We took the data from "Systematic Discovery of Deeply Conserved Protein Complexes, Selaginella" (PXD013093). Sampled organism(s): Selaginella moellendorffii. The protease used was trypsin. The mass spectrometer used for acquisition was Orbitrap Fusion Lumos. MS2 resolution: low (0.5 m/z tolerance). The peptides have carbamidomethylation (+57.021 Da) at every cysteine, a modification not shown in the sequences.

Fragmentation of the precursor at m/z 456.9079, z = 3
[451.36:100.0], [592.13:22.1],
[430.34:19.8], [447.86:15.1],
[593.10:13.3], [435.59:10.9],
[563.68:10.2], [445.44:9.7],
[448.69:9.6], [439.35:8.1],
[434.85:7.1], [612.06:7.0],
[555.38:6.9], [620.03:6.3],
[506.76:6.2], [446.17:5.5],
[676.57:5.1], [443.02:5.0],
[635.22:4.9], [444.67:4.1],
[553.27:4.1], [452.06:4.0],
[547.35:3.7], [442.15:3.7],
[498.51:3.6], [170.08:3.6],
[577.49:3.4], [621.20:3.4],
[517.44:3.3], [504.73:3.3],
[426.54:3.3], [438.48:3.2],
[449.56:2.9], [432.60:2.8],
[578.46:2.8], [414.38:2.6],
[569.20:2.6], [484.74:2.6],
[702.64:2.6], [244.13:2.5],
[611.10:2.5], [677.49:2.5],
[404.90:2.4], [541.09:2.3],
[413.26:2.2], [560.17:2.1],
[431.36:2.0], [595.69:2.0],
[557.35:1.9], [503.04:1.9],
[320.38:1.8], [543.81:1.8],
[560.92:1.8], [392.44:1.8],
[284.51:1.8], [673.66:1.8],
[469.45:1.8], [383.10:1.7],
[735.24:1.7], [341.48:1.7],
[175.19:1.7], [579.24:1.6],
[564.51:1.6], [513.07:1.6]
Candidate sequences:
* WGIQM[Oxidation]GHSVLPK (0.45)
* SRIPSSGDRHTR (0.10)
More than one sequence is compatible with the scan.
Measured neutral mass: 1367.702 Da
Peak labels under the best match: 592.13 -> y11^2, 439.35 -> y4-17, 563.68 -> y10^2 or b10^2